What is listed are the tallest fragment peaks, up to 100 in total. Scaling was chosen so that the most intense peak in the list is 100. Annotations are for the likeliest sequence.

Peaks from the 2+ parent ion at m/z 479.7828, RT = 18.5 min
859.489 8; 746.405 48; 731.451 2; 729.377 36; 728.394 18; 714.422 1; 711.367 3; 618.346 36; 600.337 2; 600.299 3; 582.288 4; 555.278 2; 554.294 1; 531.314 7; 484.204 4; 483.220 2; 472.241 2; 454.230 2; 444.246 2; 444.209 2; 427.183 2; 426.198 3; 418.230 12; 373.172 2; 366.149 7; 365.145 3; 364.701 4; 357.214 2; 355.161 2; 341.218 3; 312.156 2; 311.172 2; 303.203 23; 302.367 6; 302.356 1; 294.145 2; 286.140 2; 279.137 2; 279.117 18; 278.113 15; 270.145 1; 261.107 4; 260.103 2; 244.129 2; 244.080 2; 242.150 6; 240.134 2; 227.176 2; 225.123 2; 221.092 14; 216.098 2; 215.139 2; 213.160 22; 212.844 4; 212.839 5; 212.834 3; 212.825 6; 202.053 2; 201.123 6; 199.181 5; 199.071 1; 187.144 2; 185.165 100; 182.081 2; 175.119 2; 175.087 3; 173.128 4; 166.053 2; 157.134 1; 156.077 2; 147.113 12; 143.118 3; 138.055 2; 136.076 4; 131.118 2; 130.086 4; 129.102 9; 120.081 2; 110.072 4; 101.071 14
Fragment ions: 147.113 y1 +K, 303.203 y3 +GV, 418.230 y4 +D, 531.314 y5 +I, 618.346 y6 +S, 746.405 y7 +Q, 859.489 y8 +I, 213.160 b2 +VI, 341.218 b3 +Q, 129.102 y1-H2O, 130.086 y1-NH3, 600.337 y6-H2O, 728.394 y7-H2O, 729.377 y7-NH3, 364.701 y7-H2O²⁺, 185.165 a2, 173.128 internal-SI-CO, 201.123 internal-SI, 216.098 internal-QS, 242.150 internal-IQ, 286.140 internal-IDG, 373.172 internal-SIDG, 444.209 internal-QSID, 101.071 immonium Q
Best match: VIQSIDGVK
Probability correct: 0.99
Modifications: none | Monoisotopic mass: 957.5495 Da | Explained intensity: 67% | Bonds covered: 7 of 8 | Measured neutral mass: 957.551 Da | Residues the ladder does not order: G7-V8

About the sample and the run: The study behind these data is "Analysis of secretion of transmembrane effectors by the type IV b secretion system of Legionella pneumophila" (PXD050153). The sample was sourced from Legionella pneumophila. The study asks how transmembrane-domain effectors of Legionella pneumophila are secreted by the type IVb (Dot/Icm) secretion system. Bacterial crude membranes were separated on a sucrose density gradient into 12 fractions, and fractions were analysed by in-gel digestion and LC-MS/MS to profile effector localisation. Some inner membrane samples were urea-extracted before analysis. Protein cleavage by trypsin. Fragmentation was carried out by HCD, with Q Exactive as the instrument.